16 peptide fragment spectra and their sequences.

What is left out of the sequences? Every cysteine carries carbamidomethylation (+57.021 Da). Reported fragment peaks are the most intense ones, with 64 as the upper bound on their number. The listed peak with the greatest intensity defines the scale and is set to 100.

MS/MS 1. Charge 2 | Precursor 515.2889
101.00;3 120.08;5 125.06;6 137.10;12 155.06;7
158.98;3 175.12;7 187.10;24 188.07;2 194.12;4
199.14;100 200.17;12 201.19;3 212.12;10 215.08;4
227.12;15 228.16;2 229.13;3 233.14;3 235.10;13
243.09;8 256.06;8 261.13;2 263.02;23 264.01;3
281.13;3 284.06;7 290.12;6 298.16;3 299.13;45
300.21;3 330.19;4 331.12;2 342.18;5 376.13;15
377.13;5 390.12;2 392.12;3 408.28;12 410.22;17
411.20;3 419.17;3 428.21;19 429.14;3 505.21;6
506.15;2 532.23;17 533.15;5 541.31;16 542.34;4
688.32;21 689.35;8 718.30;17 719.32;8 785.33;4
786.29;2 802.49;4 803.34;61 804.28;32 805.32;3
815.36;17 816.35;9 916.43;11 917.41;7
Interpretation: LIDFLESGK[Label:13C(6)15N(2)]
Estimated confidence: 99%
Annotation: 155.06 y1; 212.12 y2; 299.13 y3; 428.21 y4; 541.31 y5; 688.32 y6; 803.34 y7; 916.43 y8; 227.12 b2; 342.18 b3; 137.10 y1-H2O; 194.12 y2-H2O; 281.13 y3-H2O; 410.22 y4-H2O; 785.33 y7-H2O; 199.14 a2; 120.08 imm. F; 429.14 y4 13C; 542.34 y5 13C; 689.35 y6 13C; 804.28 y7 13C; 917.41 y8 13C

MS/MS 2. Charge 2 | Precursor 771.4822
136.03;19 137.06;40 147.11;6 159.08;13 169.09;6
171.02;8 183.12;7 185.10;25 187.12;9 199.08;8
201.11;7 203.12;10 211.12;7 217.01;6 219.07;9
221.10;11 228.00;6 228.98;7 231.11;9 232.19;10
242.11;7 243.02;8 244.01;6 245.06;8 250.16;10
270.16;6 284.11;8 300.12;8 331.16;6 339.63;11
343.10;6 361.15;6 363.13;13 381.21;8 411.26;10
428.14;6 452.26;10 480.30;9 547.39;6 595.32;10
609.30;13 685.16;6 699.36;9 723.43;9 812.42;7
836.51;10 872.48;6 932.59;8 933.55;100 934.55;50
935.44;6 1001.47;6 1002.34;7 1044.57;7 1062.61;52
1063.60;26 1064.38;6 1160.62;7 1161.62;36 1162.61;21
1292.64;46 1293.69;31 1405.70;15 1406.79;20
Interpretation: K[Label:13C(6)15N(2)]LMVEPLQAILIR[Label:13C(6)15N(4)]
Estimated confidence: 99%
Annotation: 185.10 y1; 411.26 y3; 595.32 y5; 723.43 y6; 836.51 y7; 933.55 y8; 1062.61 y9; 1161.62 y10; 1292.64 y11; 1405.70 y12; 250.16 b2; 381.21 b3; 480.30 b4; 609.30 b5; 1044.57 y9-H2O; 232.19 b2-H2O; 363.13 b3-H2O; 1001.47 b9-NH3; 452.26 a4; 934.55 y8 13C; 1063.60 y9 13C; 1162.61 y10 13C; 1293.69 y11 13C

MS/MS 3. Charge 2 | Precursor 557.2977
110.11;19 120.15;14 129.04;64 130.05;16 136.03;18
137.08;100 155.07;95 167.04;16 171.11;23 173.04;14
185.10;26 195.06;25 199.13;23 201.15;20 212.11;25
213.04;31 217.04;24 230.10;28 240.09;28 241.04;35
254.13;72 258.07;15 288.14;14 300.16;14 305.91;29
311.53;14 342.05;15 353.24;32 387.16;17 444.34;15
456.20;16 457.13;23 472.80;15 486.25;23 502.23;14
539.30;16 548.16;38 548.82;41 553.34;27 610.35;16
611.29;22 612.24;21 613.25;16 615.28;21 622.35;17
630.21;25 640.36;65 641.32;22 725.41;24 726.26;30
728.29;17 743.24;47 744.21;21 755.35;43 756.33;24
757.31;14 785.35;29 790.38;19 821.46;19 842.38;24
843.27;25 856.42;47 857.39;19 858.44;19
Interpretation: QETDSSLVVK[Label:13C(6)15N(2)]
Estimated confidence: 99%
Annotation: 155.07 y1; 254.13 y2; 353.24 y3; 553.34 y5; 640.36 y6; 755.35 y7; 856.42 y8; 258.07 b2; 137.08 y1-H2O; 622.35 y6-H2O; 240.09 b2-H2O; 241.04 b2-NH3; 342.05 b3-NH3; 456.20 b4-H2O; 457.13 b4-NH3; 630.21 b6-H2O; 743.24 b7-H2O; 842.38 b8-H2O; 230.10 a2; 548.16 precursor-H2O²⁺; 641.32 y6 13C; 756.33 y7 13C; 857.39 y8 13C

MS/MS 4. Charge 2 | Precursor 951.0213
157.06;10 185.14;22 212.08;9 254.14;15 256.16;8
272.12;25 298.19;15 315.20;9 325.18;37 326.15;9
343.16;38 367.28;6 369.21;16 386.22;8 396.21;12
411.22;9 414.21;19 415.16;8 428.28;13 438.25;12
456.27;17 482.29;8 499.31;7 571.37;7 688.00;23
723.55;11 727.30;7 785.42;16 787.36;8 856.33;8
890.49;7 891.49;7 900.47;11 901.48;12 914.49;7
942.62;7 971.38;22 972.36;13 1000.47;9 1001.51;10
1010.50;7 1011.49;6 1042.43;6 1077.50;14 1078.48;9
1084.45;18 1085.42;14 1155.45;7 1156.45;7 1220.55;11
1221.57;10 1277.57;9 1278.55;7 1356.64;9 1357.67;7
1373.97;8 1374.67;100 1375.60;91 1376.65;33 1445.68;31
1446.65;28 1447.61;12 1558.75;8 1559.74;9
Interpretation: LASALAPSIYEHEDIK[Label:13C(6)15N(2)]K[Label:13C(6)15N(2)]
Estimated confidence: 99%
Annotation: 785.42 y6; 914.49 y7; 1077.50 y8; 1277.57 y10; 1374.67 y11; 688.00 y11²⁺; 1445.68 y12; 723.55 y12²⁺; 1558.75 y13; 185.14 b2; 272.12 b3; 343.16 b4; 456.27 b5; 386.22 y3-H2O; 1356.64 y11-H2O; 254.14 b3-H2O; 325.18 b4-H2O; 438.25 b5-H2O; 157.06 a2; 315.20 a4; 428.28 a5; 499.31 a6; 1078.48 y8 13C; 1278.55 y10 13C; 1375.60 y11 13C; 1446.65 y12 13C; 1559.74 y13 13C

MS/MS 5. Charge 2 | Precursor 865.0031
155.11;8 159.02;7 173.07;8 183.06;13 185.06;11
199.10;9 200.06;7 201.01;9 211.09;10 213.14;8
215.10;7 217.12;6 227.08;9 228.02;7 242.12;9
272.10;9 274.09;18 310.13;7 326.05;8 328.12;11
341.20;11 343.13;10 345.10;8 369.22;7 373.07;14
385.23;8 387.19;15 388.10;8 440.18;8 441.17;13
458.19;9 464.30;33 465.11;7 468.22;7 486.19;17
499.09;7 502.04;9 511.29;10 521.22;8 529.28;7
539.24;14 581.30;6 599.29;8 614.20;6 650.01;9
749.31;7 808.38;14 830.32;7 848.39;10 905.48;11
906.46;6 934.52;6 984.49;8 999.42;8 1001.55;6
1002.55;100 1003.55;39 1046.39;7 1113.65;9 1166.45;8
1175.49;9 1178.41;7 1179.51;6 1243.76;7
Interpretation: LTGDVLQPPGTSVPIVK[Label:13C(6)15N(2)]
Estimated confidence: 99%
Annotation: 155.11 y1; 464.30 y4; 905.48 y9; 1002.55 y10; 502.04 y10²⁺; 1243.76 y12; 215.10 b2; 272.10 b3; 387.19 b4; 486.19 b5; 599.29 b6; 1166.45 b12; 984.49 y10-H2O; 1113.65 y11-NH3; 369.22 b4-H2O; 468.22 b5-H2O; 581.30 b6-H2O; 458.19 a5; 808.38 y8 or y16²⁺; 465.11 y4 13C; 906.46 y9 13C; 1003.55 y10 13C

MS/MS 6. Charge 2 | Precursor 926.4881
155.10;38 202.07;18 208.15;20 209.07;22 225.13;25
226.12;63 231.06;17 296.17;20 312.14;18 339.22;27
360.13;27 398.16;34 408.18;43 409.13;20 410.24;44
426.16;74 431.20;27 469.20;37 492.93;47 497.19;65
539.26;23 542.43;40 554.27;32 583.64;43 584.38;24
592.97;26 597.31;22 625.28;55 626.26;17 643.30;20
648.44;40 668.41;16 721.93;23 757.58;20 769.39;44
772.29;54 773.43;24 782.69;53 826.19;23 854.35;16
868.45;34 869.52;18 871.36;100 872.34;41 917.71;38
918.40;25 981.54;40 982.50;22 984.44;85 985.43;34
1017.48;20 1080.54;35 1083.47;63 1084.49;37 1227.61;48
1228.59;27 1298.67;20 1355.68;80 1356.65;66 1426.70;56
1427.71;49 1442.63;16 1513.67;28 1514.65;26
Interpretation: NSSHAGAFVIVTEEAIAK[Label:13C(6)15N(2)]
Estimated confidence: 99%
Annotation: 155.10 y1; 226.12 y2; 339.22 y3; 410.24 y4; 539.26 y5; 668.41 y6; 769.39 y7; 868.45 y8; 981.54 y9; 1080.54 y10; 1227.61 y11; 1298.67 y12; 1355.68 y13; 1426.70 y14; 782.69 y15²⁺; 826.19 y16²⁺; 202.07 b2; 426.16 b4; 497.19 b5; 554.27 b6; 625.28 b7; 772.29 b8; 871.36 b9; 984.44 b10; 492.93 b10²⁺; 1083.47 b11; 542.43 b11²⁺; 592.97 b12²⁺; 1442.63 b14; 721.93 b14²⁺; 1513.67 b15; 757.58 b15²⁺; 208.15 y2-H2O; 209.07 y2-NH3; 408.18 b4-H2O; 854.35 b9-NH3; 398.16 a4; 469.20 a5; 597.31 a7; 917.71 precursor-H2O²⁺; 918.40 precursor-NH3²⁺; 626.26 b7 13C; 773.43 b8 13C; 869.52 y8 13C; 872.34 b9 13C; 982.50 y9 13C; 985.43 b10 13C; 1084.49 b11 13C; 1228.59 y11 13C; 1356.65 y13 13C; 1427.71 y14 13C; 1514.65 b15 13C

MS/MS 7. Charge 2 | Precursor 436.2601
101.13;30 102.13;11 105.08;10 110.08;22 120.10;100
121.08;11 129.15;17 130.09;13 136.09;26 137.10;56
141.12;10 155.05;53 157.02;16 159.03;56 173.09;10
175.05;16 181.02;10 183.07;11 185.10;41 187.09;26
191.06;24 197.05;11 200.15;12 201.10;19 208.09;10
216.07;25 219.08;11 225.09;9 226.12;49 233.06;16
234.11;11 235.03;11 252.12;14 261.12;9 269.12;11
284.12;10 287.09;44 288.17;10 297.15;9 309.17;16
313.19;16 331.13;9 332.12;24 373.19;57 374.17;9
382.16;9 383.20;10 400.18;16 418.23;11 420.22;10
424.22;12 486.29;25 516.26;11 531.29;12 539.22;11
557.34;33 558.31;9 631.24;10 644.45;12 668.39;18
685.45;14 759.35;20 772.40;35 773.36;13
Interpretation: VSQALFAK[Label:13C(6)15N(2)]
Estimated confidence: 99%
Annotation: 155.05 y1; 226.12 y2; 373.19 y3; 486.29 y4; 557.34 y5; 685.45 y6; 772.40 y7; 187.09 b2; 137.10 y1-H2O; 208.09 y2-H2O; 668.39 y6-NH3; 297.15 b3-H2O; 159.03 a2; 287.09 a3; 120.10 imm. F; 374.17 y3 13C; 558.31 y5 13C; 773.36 y7 13C

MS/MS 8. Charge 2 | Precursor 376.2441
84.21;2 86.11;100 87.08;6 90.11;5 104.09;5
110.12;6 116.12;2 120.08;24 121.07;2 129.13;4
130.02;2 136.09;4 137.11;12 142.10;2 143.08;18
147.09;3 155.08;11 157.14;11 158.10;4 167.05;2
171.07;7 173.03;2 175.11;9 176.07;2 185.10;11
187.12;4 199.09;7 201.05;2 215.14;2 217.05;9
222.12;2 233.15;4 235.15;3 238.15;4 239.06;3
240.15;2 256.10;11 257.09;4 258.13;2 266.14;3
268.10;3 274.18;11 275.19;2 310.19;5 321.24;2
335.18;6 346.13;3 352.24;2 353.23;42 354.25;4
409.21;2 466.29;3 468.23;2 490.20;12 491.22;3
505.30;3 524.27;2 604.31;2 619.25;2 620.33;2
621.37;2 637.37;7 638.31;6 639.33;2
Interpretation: LATLPTK[Label:13C(6)15N(2)]
Estimated confidence: 99%
Annotation: 155.08 y1; 256.10 y2; 353.23 y3; 466.29 y4; 185.10 b2; 137.11 y1-H2O; 238.15 y2-H2O; 335.18 y3-H2O; 620.33 y6-H2O; 167.05 b2-H2O; 268.10 b3-H2O; 157.14 a2; 468.23 a5; 354.25 y3 13C

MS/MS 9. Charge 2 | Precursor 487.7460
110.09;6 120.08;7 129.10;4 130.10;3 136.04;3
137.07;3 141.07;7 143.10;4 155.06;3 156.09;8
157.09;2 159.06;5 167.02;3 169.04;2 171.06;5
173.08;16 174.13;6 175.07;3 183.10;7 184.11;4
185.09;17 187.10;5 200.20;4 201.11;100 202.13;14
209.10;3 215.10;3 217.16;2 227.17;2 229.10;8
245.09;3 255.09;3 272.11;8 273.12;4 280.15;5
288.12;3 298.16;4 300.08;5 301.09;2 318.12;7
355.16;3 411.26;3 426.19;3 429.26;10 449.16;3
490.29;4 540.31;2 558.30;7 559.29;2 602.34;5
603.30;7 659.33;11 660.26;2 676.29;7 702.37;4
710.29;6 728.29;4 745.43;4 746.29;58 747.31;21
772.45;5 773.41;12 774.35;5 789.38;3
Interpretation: DISTEMIR[Label:13C(6)15N(4)]
Estimated confidence: 99%
Annotation: 185.09 y1; 429.26 y3; 558.30 y4; 659.33 y5; 746.29 y6; 229.10 b2; 411.26 y3-H2O; 540.31 y4-H2O; 201.11 a2; 288.12 a3; 559.29 y4 13C; 660.26 y5 13C; 747.31 y6 13C

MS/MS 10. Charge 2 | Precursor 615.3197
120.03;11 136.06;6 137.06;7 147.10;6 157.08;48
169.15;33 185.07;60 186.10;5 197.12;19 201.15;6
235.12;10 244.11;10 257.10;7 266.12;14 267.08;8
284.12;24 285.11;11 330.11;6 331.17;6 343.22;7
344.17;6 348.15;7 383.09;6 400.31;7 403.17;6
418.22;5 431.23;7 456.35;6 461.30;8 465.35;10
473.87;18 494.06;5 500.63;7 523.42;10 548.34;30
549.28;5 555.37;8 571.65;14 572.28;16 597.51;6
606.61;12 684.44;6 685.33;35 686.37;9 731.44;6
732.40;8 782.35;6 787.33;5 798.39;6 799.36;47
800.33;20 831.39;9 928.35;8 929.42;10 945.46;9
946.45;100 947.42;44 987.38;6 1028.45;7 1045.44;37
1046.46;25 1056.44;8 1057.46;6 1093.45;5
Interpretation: SPVFNHSLYR[Label:13C(6)15N(4)]
Estimated confidence: 99%
Annotation: 348.15 y2; 461.30 y3; 548.34 y4; 685.33 y5; 343.22 y5²⁺; 799.36 y6; 400.31 y6²⁺; 946.45 y7; 473.87 y7²⁺; 572.28 y9²⁺; 284.12 b3; 431.23 b4; 330.11 y2-H2O; 331.17 y2-NH3; 782.35 y6-NH3; 928.35 y7-H2O; 929.42 y7-NH3; 266.12 b3-H2O; 157.08 a2; 403.17 a4; 185.07 y1 or b2; 523.42 y8²⁺ or b9²⁺; 1045.44 y8 or b9; 606.61 precursor-H2O²⁺; 120.03 imm. F; 136.06 imm. Y; 549.28 y4 13C; 686.37 y5 13C; 800.33 y6 13C; 947.42 y7 13C

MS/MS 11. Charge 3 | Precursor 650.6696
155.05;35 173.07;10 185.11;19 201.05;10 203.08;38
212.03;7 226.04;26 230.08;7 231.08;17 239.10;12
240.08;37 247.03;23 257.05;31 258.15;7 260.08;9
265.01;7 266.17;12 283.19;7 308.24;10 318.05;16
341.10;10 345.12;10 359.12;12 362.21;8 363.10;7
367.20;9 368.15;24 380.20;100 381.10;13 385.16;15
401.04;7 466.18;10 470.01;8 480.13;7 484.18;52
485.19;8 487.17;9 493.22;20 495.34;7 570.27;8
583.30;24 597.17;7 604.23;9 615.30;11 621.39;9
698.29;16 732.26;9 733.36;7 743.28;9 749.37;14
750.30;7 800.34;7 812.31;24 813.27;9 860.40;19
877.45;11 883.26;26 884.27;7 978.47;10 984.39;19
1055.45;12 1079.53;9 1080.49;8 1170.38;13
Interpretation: VMQQQQQTTQQQLPQK[Label:13C(6)15N(2)]
Estimated confidence: 99%
Annotation: 155.05 y1; 283.19 y2; 380.20 y3; 493.22 y4; 621.39 y5; 749.37 y6; 877.45 y7; 978.47 y8; 1079.53 y9; 604.23 y10²⁺; 231.08 b2; 359.12 b3; 487.17 b4; 615.30 b5; 308.24 b5²⁺; 743.28 b6; 362.21 y3-H2O; 341.10 b3-H2O; 597.17 b5-H2O; 1055.45 b9-H2O; 203.08 a2; 732.26 y12²⁺ or y6-NH3; 860.40 y14²⁺ or y7-NH3; 381.10 y3 13C; 750.30 y6 13C

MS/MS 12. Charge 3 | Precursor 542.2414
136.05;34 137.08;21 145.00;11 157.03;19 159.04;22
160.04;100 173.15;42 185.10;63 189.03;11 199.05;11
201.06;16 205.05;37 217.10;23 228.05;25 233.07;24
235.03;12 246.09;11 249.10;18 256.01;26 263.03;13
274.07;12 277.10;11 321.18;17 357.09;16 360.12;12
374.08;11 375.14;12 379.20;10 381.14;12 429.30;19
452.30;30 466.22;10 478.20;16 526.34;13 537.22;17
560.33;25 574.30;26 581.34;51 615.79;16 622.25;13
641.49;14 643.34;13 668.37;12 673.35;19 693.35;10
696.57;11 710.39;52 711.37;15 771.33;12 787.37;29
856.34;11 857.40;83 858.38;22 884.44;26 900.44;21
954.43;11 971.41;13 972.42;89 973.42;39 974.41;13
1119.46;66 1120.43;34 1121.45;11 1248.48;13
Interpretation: MTGSEFDFEEMK[Label:13C(6)15N(2)]R[Label:13C(6)15N(4)]
Estimated confidence: 99%
Annotation: 185.10 y1; 321.18 y2; 452.30 y3; 581.34 y4; 710.39 y5; 857.40 y6; 429.30 y6²⁺; 972.42 y7; 1119.46 y8; 560.33 y8²⁺; 374.08 y8³⁺; 1248.48 y9; 668.37 y10²⁺; 233.07 b2; 693.35 y5-NH3; 954.43 y7-H2O; 615.79 y9-H2O²⁺; 205.05 a2; 711.37 y5 13C; 858.38 y6 13C; 973.42 y7 13C; 1120.43 y8 13C

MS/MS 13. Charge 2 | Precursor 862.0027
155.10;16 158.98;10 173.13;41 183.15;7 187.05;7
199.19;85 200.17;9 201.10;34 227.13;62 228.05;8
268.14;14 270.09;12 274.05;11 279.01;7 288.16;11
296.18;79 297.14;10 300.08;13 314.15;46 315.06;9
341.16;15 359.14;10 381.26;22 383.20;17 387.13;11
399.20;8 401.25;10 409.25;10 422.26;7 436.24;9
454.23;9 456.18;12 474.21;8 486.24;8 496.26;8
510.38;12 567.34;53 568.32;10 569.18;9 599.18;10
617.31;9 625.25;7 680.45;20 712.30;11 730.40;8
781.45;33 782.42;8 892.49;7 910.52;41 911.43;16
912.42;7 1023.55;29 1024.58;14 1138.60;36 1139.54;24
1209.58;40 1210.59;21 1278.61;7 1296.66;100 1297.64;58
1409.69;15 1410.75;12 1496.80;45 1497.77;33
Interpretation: ILSISADIETIGEILK[Label:13C(6)15N(2)]
Estimated confidence: 99%
Annotation: 155.10 y1; 268.14 y2; 381.26 y3; 510.38 y4; 567.34 y5; 680.45 y6; 781.45 y7; 910.52 y8; 456.18 y8²⁺; 1023.55 y9; 1138.60 y10; 1209.58 y11; 1296.66 y12; 1409.69 y13; 1496.80 y14; 227.13 b2; 314.15 b3; 892.49 y8-H2O; 1278.61 y12-H2O; 296.18 b3-H2O; 409.25 b4-H2O; 496.26 b5-H2O; 199.19 a2; 399.20 a4; 486.24 a5; 568.32 y5 13C; 782.42 y7 13C; 911.43 y8 13C; 1024.58 y9 13C; 1139.54 y10 13C; 1210.59 y11 13C; 1297.64 y12 13C; 1410.75 y13 13C; 1497.77 y14 13C

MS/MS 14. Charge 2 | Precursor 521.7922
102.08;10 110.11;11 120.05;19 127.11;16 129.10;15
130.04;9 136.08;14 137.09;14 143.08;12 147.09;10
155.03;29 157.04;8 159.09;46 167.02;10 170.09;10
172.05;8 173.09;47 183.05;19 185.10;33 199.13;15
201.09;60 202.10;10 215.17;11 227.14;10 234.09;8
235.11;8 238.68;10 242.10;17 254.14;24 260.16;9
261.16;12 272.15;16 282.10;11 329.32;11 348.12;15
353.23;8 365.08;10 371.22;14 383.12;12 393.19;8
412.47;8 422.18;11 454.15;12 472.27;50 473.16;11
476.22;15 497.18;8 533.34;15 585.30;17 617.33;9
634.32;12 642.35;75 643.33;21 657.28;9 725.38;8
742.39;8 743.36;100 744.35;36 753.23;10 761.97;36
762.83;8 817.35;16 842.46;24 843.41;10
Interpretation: EAVTGITVSR[Label:13C(6)15N(4)]
Estimated confidence: 99%
Annotation: 185.10 y1; 371.22 y3; 472.27 y4; 585.30 y5; 642.35 y6; 743.36 y7; 842.46 y8; 201.09 b2; 254.14 y2-H2O; 353.23 y3-H2O; 725.38 y7-H2O; 183.05 b2-H2O; 282.10 b3-H2O; 383.12 b4-H2O; 102.08 a1; 173.09 a2; 272.15 y2 or a3; 473.16 y4 13C; 643.33 y6 13C; 744.35 y7 13C; 843.41 y8 13C

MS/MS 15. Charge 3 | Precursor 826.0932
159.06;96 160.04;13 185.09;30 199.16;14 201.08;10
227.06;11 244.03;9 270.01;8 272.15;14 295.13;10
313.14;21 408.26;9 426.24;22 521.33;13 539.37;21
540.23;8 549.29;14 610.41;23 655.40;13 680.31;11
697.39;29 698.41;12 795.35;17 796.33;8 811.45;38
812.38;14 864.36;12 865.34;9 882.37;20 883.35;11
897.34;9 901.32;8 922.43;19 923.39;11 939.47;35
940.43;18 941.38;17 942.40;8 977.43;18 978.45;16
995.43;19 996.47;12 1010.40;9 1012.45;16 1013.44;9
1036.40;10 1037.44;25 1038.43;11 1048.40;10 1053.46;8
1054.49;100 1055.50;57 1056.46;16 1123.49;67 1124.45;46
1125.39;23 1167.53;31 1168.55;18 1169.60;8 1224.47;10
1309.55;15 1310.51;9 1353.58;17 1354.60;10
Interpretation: ILNAHMDSLQWIDQNSALLQR[Label:13C(6)15N(4)]
Estimated confidence: 99%
Annotation: 185.09 y1; 313.14 y2; 426.24 y3; 539.37 y4; 270.01 y4²⁺; 610.41 y5; 697.39 y6; 811.45 y7; 939.47 y8; 1054.49 y9; 1167.53 y10; 1353.58 y11; 227.06 b2; 549.29 b5; 680.31 b6; 795.35 b7; 882.37 b8; 995.43 b9; 1123.49 b10; 1309.55 b11; 655.40 b11²⁺; 295.13 y2-H2O; 408.26 y3-H2O; 521.33 y4-H2O; 922.43 y8-NH3; 1037.44 y9-NH3; 864.36 b8-H2O; 977.43 b9-H2O; 199.16 a2; 159.06 imm. W; 540.23 y4 13C; 698.41 y6 13C; 796.33 b7 13C; 812.38 y7 13C; 883.35 b8 13C; 923.39 y8-NH3 13C; 940.43 y8 13C; 996.47 b9 13C; 1038.43 y9-NH3 13C; 1055.50 y9 13C; 1124.45 b10 13C; 1168.55 y10 13C; 1310.51 b11 13C; 1354.60 y11 13C

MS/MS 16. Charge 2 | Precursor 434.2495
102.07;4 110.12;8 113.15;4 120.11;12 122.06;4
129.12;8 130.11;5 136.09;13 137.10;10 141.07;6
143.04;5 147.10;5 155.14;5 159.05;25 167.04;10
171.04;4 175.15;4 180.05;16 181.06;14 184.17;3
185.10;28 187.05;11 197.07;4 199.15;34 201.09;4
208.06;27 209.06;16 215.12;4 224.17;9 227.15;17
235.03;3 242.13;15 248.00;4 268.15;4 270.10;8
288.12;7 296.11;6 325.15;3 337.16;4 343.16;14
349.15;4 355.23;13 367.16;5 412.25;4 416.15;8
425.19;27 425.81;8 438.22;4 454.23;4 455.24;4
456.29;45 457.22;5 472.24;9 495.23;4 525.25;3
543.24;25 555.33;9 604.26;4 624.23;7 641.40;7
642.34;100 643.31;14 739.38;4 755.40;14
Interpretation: QPSVTIGR[Label:13C(6)15N(4)]
Estimated confidence: 99%
Annotation: 185.10 y1; 242.13 y2; 355.23 y3; 456.29 y4; 555.33 y5; 642.34 y6; 739.38 y7; 412.25 b4; 167.04 y1-H2O; 224.17 y2-H2O; 438.22 y4-H2O; 208.06 b2-H2O; 296.11 b3-NH3; 495.23 b5-H2O; 425.19 precursor-H2O²⁺; 457.22 y4 13C; 643.31 y6 13C

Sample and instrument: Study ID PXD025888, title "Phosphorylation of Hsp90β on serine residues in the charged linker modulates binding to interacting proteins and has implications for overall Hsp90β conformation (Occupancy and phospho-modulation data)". Species of origin: Homo sapiens. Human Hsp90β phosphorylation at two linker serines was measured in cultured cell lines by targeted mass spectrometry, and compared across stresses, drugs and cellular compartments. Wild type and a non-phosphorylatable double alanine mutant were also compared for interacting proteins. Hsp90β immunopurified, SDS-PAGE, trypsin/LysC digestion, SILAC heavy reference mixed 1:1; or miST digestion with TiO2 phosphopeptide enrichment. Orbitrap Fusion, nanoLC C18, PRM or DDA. The experiment used Orbitrap Fusion as its mass spectrometer. Fragment tolerance: 0.5 m/z.